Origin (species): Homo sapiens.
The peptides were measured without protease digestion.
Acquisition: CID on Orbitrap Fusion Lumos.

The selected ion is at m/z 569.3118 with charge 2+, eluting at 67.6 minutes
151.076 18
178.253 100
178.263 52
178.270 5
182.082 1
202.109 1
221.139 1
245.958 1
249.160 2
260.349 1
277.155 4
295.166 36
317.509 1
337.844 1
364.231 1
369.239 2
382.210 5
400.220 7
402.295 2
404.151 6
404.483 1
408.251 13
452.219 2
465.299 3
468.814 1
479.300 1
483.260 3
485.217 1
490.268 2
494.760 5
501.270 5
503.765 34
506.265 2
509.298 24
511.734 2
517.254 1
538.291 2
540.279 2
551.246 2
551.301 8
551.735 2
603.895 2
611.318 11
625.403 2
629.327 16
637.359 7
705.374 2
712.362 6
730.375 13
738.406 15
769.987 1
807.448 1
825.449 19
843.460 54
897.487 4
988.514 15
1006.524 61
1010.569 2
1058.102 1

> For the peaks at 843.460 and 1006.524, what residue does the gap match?
Between the peaks lies a gap of 163.064, matching tyrosine (Y), for which the residue mass is 163.063.

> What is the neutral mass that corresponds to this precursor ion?
The calculation (m/z − 1.00728) × 2 returns 1136.609 Da.

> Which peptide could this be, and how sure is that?
IGTGATGATLYL
Chance of being right: 0.99
Alternative assignments: none close

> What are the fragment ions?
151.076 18 ?
178.253 100 ?
178.263 52 ?
178.270 5 ?
182.082 1 ?
202.109 1 ?
221.139 1 ?
245.958 1 ?
249.160 2 ?
260.349 1 ?
277.155 4 y2-18
295.166 36 y2
317.509 1 ?
337.844 1 ?
364.231 1 ?
369.239 2 ?
382.210 5 b5-18
400.220 7 b5
402.295 2 ?
404.151 6 ?
404.483 1 ?
408.251 13 y3
452.219 2 ?
465.299 3 ?
468.814 1 ?
479.300 1 ?
483.260 3 b6-18
485.217 1 ?
490.268 2 ?
494.760 5 ?
501.270 5 b6
503.765 34 ?
506.265 2 ?
509.298 24 y4
511.734 2 ?
517.254 1 ?
538.291 2 ?
540.279 2 b7-18
551.246 2 ?
551.301 8 ?
551.735 2 ?
603.895 2 ?
611.318 11 b8-18
625.403 2 ?
629.327 16 b8
637.359 7 y6
705.374 2 ?
712.362 6 b9-18
730.375 13 b9
738.406 15 y7
769.987 1 ?
807.448 1 ?
825.449 19 b10-18
843.460 54 b10
897.487 4 ?
988.514 15 b11-18
1006.524 61 b11
1010.569 2 ?
1058.102 1 ?

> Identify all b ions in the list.
b5, b6, b8, b9, b10 and b11.

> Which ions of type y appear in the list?
y2, y3, y4, y6 and y7.